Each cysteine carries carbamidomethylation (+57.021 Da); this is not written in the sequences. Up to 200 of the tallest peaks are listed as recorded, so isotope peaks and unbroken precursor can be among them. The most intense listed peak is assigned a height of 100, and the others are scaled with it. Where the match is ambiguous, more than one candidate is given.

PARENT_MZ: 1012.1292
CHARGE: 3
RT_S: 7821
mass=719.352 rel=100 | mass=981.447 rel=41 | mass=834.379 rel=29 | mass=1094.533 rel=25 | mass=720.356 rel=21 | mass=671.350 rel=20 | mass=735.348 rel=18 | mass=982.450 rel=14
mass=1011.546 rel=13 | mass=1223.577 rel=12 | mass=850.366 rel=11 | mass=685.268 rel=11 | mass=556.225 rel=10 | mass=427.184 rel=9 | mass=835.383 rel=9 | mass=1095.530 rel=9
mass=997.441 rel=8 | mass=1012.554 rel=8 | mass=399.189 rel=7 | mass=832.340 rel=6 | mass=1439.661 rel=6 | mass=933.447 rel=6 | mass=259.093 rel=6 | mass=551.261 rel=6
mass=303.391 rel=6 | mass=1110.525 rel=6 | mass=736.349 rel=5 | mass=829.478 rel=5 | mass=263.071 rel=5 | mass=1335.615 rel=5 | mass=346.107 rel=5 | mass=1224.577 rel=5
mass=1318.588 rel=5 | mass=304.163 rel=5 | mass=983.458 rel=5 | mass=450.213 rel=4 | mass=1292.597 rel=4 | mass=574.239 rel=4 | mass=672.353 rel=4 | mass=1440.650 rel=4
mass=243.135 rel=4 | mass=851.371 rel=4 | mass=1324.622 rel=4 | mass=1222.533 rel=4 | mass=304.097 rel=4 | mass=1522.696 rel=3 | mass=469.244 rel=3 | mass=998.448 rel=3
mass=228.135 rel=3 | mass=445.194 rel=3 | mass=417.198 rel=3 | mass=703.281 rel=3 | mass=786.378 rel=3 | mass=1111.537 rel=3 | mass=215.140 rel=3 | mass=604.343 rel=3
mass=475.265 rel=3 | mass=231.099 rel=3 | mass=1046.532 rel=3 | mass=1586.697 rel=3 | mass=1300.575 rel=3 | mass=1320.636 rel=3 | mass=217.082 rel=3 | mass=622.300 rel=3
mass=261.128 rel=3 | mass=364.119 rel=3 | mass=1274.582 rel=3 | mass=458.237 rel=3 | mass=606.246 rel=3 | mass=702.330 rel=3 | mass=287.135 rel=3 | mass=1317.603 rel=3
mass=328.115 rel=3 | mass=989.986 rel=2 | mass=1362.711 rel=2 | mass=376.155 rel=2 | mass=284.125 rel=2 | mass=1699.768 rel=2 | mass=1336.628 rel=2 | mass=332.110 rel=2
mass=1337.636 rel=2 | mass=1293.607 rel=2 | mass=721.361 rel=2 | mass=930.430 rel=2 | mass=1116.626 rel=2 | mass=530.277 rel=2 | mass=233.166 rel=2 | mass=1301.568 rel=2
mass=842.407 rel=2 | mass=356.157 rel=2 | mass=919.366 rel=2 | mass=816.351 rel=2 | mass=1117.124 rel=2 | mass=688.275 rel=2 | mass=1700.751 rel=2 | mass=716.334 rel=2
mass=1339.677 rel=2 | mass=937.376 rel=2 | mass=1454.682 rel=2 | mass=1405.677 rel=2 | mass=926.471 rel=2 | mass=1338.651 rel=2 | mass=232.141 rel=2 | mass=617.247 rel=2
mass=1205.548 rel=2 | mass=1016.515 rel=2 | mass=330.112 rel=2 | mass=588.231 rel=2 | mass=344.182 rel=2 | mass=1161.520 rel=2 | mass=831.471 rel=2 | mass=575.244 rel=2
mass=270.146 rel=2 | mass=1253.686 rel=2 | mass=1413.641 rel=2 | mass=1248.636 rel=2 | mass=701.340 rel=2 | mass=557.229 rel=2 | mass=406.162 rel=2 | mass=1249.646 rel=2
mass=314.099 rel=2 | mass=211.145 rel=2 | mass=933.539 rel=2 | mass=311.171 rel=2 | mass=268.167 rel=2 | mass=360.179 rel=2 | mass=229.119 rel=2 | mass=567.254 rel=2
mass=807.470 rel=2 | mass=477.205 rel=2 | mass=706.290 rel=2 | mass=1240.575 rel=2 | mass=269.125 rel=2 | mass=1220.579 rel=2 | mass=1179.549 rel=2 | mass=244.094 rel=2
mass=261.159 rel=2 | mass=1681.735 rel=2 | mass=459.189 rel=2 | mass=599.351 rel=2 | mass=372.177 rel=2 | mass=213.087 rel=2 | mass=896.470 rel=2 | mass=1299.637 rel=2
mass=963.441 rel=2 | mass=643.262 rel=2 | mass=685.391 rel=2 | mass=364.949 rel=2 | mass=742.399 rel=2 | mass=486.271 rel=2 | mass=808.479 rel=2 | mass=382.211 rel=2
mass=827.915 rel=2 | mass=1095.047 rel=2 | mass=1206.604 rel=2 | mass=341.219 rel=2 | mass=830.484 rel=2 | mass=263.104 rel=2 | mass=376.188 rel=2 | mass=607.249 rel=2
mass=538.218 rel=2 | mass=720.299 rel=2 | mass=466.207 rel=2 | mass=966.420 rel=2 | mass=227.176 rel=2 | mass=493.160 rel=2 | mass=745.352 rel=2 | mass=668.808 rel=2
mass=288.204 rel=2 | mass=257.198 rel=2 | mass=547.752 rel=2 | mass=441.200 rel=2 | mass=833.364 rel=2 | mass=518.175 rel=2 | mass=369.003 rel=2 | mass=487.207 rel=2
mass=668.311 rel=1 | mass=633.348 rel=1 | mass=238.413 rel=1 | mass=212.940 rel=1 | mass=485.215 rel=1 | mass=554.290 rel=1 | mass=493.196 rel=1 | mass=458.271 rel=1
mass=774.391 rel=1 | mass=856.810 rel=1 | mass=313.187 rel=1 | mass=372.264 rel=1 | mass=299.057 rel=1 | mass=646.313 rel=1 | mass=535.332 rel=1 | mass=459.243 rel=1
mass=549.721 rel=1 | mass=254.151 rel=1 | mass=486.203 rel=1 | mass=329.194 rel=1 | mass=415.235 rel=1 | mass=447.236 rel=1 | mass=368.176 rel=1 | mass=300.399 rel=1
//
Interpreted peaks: nothing assigned
Possible identities: unidentified
Precursor neutral mass: 3033.366 Da

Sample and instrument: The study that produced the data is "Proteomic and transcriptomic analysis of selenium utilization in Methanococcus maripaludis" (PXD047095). organism=Methanococcus maripaludis. The proteins were cleaved with trypsin. The fragmentation method was HCD, and the measurements were made on Q Exactive.